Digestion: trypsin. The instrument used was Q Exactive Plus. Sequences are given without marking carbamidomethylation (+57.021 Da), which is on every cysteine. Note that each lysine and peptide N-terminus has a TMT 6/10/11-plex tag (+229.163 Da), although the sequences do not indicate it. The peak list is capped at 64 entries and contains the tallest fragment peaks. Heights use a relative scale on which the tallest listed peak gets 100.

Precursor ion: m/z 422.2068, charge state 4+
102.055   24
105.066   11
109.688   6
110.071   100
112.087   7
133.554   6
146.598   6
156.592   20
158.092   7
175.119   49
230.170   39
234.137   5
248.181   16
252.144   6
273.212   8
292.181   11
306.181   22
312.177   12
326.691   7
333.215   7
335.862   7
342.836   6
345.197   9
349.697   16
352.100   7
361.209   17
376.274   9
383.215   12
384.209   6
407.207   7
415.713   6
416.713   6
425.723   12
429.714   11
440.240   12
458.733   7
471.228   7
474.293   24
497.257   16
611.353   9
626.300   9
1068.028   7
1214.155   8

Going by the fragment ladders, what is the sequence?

With a charge of 4+, the precursor at m/z 422.2068 amounts to 1684.798 Da as a neutral molecule.

y ladder as read from the C-terminus, with water plus a proton (19.018) as the base:
y1 175.119: +156.101 = R
y2 312.177: +137.058 = H
y3 383.215: +71.038 = A
y4 440.240: +57.025 = G
y5 497.257: +57.017 = G
y6 626.300: +129.043 = E
Beyond the last y ion, up to the whole peptide (MH+): 1059.51 = unidentified residues

b ladder, starting at 1.007 for a proton, read from the N-terminus:
b1 361.209: +360.202 = M with the terminal +229.16
b2 474.293: +113.084 = L/I
b3 611.353: +137.060 = H

b 611.353 plus y 626.300 differs from the neutral mass plus two protons by 449.16 = unidentified residues

So far the sequence reads MLH<449.16>EGGAHR, with masses in place of the unread parts. L stands for leucine or isoleucine, which have the same mass.

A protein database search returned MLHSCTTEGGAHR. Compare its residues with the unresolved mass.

449.16 = SC[Carbamidomethyl]TT (calculated 449.158)
The whole peptide comes to 1684.798 Da, against 1684.798 measured.

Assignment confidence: confident, 99%
Peak identities: 175.119 y1, 312.177 y2, 156.592 y2++, 383.215 y3, 440.240 y4, 497.257 y5, 626.300 y6, 361.209 b1, 474.293 b2, 611.353 b3, 306.181 b3++, 349.697 b4++, 429.714 b5++, 158.092 y1-NH3, 471.228 b6-H2O++, 333.215 a1, 102.055 Imm-E, 110.071 Imm-H, 112.087 Imm-R-NH3, 230.170 intact tag